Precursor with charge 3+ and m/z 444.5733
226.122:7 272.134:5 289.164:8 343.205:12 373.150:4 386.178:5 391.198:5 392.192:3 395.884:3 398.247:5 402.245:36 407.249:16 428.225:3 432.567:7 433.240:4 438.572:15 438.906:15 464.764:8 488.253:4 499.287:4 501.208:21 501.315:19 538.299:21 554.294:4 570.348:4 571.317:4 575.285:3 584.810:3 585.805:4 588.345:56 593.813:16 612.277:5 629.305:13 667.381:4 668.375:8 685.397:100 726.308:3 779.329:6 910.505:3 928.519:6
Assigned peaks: 289.164 = y_2 | 402.245 = y_3 | 501.315 = y_4 | 588.345 = y_5 | 685.397 = y_6 | 343.205 = y_6++ | 407.249 = y_7++ | 928.519 = y_8 | 464.764 = y_8++ | 538.299 = y_9++ | 272.134 = y_2-NH3 | 571.317 = y_5-NH3 | 667.381 = y_6-H2O | 668.375 = y_6-NH3 | 398.247 = y_7-H2O++ | 910.505 = y_8-H2O | 593.813 = y_10-NH3++ | 386.178 = b_3-H2O | 501.208 = b_4-H2O | 629.305 = b_5-H2O | 438.572 = prec-H2O+++ | 391.198 = int(FDK) | 488.253 = int(FDKP) | 438.906 = prec-H2O+++ 13C
Possible peptides: {"QQFDKPSVLNR": "99%"}
Elemental formula: C58H94N18O18
Theoretical neutral mass: 1330.6993 Da
Error: -1.0 ppm
Share of listed intensity explained: 86%
Bonds covered: 8 of 10
Source protein: Small ribosomal subunit protein bS21 (rpsU, A0A076J0E4)
Position in protein: 36-46
Taxon: Phocaeicola dorei
Residues whose order the peaks leave open: N10-R11

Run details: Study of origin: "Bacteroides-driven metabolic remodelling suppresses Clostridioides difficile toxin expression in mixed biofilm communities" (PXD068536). Origin (species): Phocaeicola dorei CL02T00C15. Enzymatic digestion was performed using trypsin. MS/MS acquired on timsTOF Pro.